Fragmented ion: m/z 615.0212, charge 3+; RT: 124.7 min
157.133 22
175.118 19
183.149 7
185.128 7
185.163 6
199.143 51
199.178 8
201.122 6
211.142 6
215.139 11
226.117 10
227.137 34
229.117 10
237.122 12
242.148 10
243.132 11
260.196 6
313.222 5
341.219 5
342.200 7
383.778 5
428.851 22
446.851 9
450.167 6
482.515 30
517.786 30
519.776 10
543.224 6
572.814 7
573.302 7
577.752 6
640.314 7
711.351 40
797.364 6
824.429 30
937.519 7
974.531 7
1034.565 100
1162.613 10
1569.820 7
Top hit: [+42.0106]-ALIEVLQPLIAEHQAR
Confidence: 99%
Could also be: none close
Modifications: acetylation on the N-terminus | Elemental formula: C83H139N23O24 | Calculated mass: 1842.0363 Da | Error: +2.9 ppm | Bonds covered: 8 of 15 | Source protein: Tryptophan--tRNA ligase, cytoplasmic (WARS1, P23381) | Measured neutral mass: 1842.042 Da
Fragment ions: 1034.565 y9; 199.143 a2; 711.351 y6; 227.137 b2; 824.429 y7; 517.786 y9++; 157.133 internal-IA-CO; 175.118 y1; 243.132 internal-IE; 215.139 internal-IE-CO; 229.117 internal-EV; 242.148 internal-LQ; 1162.613 y10; 226.117 internal-QP; 183.149 internal-PL-CO; 573.302 y10-NH3++; 342.200 internal-IEV; 185.128 internal-IA; 640.314 y5; 572.814 y10-H2O++; 937.519 y8; 201.122 internal-EV-CO; 211.142 internal-PL

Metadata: The sample material stems from Homo sapiens. Proteins were digested with trypsin. The fragments were produced by HCD.